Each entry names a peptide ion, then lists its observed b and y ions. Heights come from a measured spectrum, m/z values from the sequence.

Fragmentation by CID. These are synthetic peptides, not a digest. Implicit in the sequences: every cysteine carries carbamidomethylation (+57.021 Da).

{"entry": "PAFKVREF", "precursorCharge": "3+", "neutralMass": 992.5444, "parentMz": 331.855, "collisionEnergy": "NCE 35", "mz_array": [166.086,169.097,222.634,272.168,275.653,316.166,339.700,350.219,413.235,414.740,444.261,448.753,451.230,550.298,678.393], "intensity_array": [8,13,5,4,13,25,10,4,49,15,5,100,17,14,4], "ann": ["y1","b2","b4(2+)","b5(2+)","y4(2+)","b3","y5(2+)","b6(2+)","y6(2+)","b7(2+)","b4","y7(2+)","y3","y4","y5"]}

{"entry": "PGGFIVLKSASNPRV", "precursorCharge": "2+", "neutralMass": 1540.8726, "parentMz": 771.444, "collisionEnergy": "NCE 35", "mz_array": [274.187,359.171,371.240,429.743,472.255,485.283,486.285,535.819,571.324,572.315,586.327,592.362,643.352,665.896,684.408,694.406,712.904,722.917,730.384,812.503,858.479,899.535,970.572,971.563,1057.604,1070.632,1171.647,1183.716,1330.784,1387.806], "intensity_array": [2,5,13,2,14,10,5,4,21,26,2,14,23,20,28,13,19,13,100,12,60,10,8,53,7,46,12,17,1,2], "ann": ["y2","b4","y3","y8(2+)","b5","y4","y9(2+)","y10(2+)","b6","y5","b12(2+)","y11(2+)","y6","y12(2+)","b7","y13(2+)","b14(2+)","y14(2+)","y7","b8","y8","b9","b10","y9","b11","y10","b12","y11","y12","y13"]}

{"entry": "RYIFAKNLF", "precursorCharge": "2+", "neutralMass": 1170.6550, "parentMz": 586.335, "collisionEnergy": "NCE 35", "mz_array": [279.170,320.172,390.232,393.213,433.256,447.253,503.795,521.308,580.324,592.345,651.361,739.414,779.456,893.499,1015.561], "intensity_array": [7,5,8,4,32,37,100,13,2,4,82,4,90,16,2], "ann": ["y2","b2","b6(2+)","y3","b3","b7(2+)","b8(2+)","y4","b4","y5","b5","y6","b6","b7","y8"]}

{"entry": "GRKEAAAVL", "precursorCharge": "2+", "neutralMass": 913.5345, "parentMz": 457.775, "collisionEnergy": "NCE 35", "mz_array": [214.130,231.170,271.656,307.174,342.693,392.227,471.267,542.305,613.342,684.379,783.447], "intensity_array": [2,7,2,9,20,100,4,7,17,20,4], "ann": ["b2","y2","b5(2+)","b6(2+)","b7(2+)","b8(2+)","b4","b5","b6","b7","b8"]}

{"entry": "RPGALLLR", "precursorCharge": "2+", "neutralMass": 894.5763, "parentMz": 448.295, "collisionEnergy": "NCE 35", "mz_array": [175.119,254.161,288.203,304.698,311.183,361.240,370.245,382.220,401.287,495.304,514.371,585.408,608.388,642.430,721.472,739.482], "intensity_array": [38,11,3,3,1,5,27,3,3,11,2,3,37,22,65,100], "ann": ["y1","b2","y2","b6(2+)","b3","b7(2+)","y7(2+)","b4","y3","b5","y4","y5","b6","y6","b7","y7"]}

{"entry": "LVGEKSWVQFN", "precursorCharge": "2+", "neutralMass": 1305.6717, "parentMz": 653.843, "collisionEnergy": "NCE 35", "mz_array": [213.160,270.181,280.129,399.224,400.719,408.188,450.253,454.735,507.256,514.282,519.256,527.319,547.767,587.816,597.301,614.351,693.336,780.367,800.430,899.499,908.462,1027.557,1037.505,1094.526,1174.625,1193.595], "intensity_array": [10,2,43,13,2,39,5,3,29,26,5,18,15,98,33,25,14,25,34,100,17,93,7,56,16,1], "ann": ["b2","b3","y2","b4","b7(2+)","y3","b8(2+)","y7(2+)","y4","b9(2+)","y8(2+)","b5","y9(2+)","b10(2+)","y10(2+)","b6","y5","y6","b7","b8","y7","b9","y8","y9","b10","y10"]}

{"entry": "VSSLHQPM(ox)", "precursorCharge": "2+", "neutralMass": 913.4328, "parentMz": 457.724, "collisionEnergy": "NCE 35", "mz_array": [166.053,187.108,263.106,274.140,364.673,375.201,387.224,391.165,408.189,524.283,528.224,641.308,652.341,728.340,749.394,815.372], "intensity_array": [11,30,47,2,49,4,4,12,37,16,23,14,39,100,7,32], "ann": ["y1","b2","y2","b3","y6(2+)","b7(2+)","b4","y3","y7(2+)","b5","y4","y5","b6","y6","b7","y7"]}

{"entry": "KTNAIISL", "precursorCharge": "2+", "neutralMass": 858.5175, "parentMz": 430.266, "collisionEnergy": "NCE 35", "mz_array": [132.102,219.134,321.203,332.218,344.193,364.719,415.230,445.302,516.339,528.314,641.398,728.430], "intensity_array": [7,63,2,38,2,14,9,6,2,52,100,34], "ann": ["y1","y2","b6(2+)","y3","b3","b7(2+)","b4","y4","y5","b5","b6","b7"]}

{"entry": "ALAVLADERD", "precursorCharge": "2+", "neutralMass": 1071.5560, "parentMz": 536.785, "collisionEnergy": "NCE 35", "mz_array": [185.128,256.166,290.146,355.234,359.672,409.206,419.188,444.725,468.318,470.267,501.267,605.253,654.382,718.337,783.425,817.405,888.442,939.526], "intensity_array": [8,17,6,27,1,2,28,9,36,100,3,57,5,58,2,15,18,5], "ann": ["b2","b3","y2","b4","y6(2+)","y7(2+)","y3","y8(2+)","b5","b9(2+)","y9(2+)","y5","b7","y6","b8","y7","y8","b9"]}

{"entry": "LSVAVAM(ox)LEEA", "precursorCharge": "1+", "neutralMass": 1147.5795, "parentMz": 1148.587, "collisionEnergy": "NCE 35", "mz_array": [461.224,470.297,541.334,608.260,679.297,688.370,778.365,801.454,849.402,930.496,948.471,1035.503,1059.539], "intensity_array": [8,1,2,9,21,14,10,24,13,38,8,1,100], "ann": ["y4","b5","b6","y5","y6","b7","y7","b8","y8","b9","y9","y10","b10"]}

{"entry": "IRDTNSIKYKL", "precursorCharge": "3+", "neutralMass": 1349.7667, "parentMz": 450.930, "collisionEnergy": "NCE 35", "mz_array": [132.102,260.197,270.192,276.181,300.659,332.723,344.175,376.239,385.219,423.260,433.261,483.785,486.267,541.298,546.296,551.355,600.310,610.343,619.349,664.439,687.342,751.471,800.426,928.521], "intensity_array": [2,2,2,2,2,2,4,4,10,9,7,8,3,2,17,19,7,27,100,4,12,2,7,5], "ann": ["y1","y2","b2","y4(2+)","b5(2+)","y5(2+)","b6(2+)","y6(2+)","b3","y3","y7(2+)","y8(2+)","b4","y9(2+)","b9(2+)","y4","b5","b10(2+)","y10(2+)","y5","b6","y6","b7","b8"]}

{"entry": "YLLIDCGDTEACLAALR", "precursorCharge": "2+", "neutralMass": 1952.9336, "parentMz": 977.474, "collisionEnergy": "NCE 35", "mz_array": [277.155,288.203,359.240,390.239,430.277,502.763,503.323,543.361,588.788,618.350,668.803,703.392,726.316,774.429,778.380,782.858,835.402,839.400,895.942,903.472,950.429,1004.519,1051.476,1119.546,1176.568,1180.519,1251.556,1336.598,1411.587,1451.625,1524.671,1564.709,1595.708,1666.745,1677.793,1779.829], "intensity_array": [4,4,15,22,12,2,11,15,1,10,3,25,10,40,9,40,5,56,7,26,23,27,6,11,39,13,10,33,6,100,8,19,14,7,4,7], "ann": ["b2","y2","y3","b3","y4","y9(2+)","b4","y5","y11(2+)","b5","y12(2+)","y6","y13(2+)","y7","b6","y14(2+)","b7","y15(2+)","y16(2+)","y8","b8","y9","b9","y10","y11","b10","b11","y12","b12","y13","b13","y14","b14","b15","y15","b16"]}

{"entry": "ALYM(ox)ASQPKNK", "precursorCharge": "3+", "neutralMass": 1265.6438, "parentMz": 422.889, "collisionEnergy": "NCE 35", "mz_array": [185.128,351.201,386.719,460.237,486.303,541.769,560.776,598.311], "intensity_array": [6,1,3,9,1,100,2,3], "ann": ["b2","y6(2+)","y7(2+)","y8(2+)","y4","y9(2+)","b10(2+)","y10(2+)"]}